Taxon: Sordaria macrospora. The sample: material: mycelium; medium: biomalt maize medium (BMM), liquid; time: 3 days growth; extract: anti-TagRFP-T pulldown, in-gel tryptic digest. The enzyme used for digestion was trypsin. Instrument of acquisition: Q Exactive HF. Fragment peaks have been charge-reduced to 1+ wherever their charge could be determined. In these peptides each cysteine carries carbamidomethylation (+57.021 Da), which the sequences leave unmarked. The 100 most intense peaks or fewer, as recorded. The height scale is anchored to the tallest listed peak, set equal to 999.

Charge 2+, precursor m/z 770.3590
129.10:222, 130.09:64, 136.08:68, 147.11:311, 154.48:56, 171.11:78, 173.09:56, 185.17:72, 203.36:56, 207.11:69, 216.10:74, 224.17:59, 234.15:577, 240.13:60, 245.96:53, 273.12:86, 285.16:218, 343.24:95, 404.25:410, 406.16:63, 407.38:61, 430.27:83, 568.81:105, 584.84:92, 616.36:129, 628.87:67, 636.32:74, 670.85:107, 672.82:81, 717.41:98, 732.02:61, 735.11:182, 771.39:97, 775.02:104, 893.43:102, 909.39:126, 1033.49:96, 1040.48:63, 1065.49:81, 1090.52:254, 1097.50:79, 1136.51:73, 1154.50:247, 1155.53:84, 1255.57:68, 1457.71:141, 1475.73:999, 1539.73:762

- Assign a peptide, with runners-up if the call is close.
  - IGNTGGM(ox)M(ox)DNIVASK 0.99

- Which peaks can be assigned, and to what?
  y1-H2O = 129.10 | y1-NH3 = 130.09 | y1 = 147.11 | b2 = 171.11 | int. TGG = 216.10 | y2 = 234.15 | int. GNT = 273.12 | b3 = 285.16 | y4 = 404.25 | y10-CH4SO = 1033.49 | y9 = 1040.48 | y11-CH4SO = 1090.52 | y10 = 1097.50 | y11-H2O = 1136.51 | y12 = 1255.57

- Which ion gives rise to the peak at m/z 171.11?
  That's b2 at m/z 171.11, in other words the first 2 residues (IG), charge 1+.

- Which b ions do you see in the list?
  b2 and b3.

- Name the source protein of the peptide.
  ATP citrate synthase (acl1, A0A8S8ZNB4), residues 196 to 210.